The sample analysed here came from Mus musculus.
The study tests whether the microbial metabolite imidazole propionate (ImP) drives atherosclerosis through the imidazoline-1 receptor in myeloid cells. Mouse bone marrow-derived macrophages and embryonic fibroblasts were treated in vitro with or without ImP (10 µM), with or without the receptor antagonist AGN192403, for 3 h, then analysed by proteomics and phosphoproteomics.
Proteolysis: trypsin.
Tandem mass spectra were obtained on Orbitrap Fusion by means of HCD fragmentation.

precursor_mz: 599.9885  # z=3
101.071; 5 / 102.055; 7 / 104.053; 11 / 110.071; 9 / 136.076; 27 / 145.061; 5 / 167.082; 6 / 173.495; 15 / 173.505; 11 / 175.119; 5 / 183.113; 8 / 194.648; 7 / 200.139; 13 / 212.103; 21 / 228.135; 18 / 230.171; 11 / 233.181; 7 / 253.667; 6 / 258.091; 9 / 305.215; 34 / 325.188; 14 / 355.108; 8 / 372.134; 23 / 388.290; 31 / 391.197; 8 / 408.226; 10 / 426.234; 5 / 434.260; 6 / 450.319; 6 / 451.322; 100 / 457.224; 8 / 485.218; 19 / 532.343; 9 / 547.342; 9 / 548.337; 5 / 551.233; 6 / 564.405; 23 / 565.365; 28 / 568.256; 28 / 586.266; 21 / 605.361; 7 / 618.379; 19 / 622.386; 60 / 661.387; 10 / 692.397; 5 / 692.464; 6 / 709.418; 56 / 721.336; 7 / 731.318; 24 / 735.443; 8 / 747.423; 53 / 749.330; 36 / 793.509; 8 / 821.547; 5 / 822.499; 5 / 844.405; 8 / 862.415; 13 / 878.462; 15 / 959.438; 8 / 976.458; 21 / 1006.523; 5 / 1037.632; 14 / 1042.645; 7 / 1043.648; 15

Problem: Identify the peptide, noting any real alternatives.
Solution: C(+57.02)PNLTYLNLSGNK(+304.21)
Est. probability: 0.99
Could also be: nothing close

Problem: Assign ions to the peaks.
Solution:
y1 451.322
y3 622.386
y4 709.418
b6 749.330
whole tag 305.215
b5-H2O 568.256
y2 565.365
imm. Y 136.076
b6-H2O 731.318
b3 372.134
PN internal 212.103
b5 586.266
b8 976.458
b4 485.218
NL internal 228.135
PNL internal 325.188
b7 862.415
NL-CO internal 200.139
b2 258.091
b7-H2O 844.405
b8-NH3 959.438
a4 457.224
YLN internal 391.197
b3-NH3 355.108
a6 721.336
y3-NH3 605.361
y5 822.499
PNLT internal 426.234
y2-NH3 548.337
y4-NH3 692.397
SG internal 145.061

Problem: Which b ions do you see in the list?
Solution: b2, b3, b4, b5, b6, b7 and b8.

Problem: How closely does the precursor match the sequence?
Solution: The calculated value is m/z 599.9878, and the resulting error is +1.2 ppm.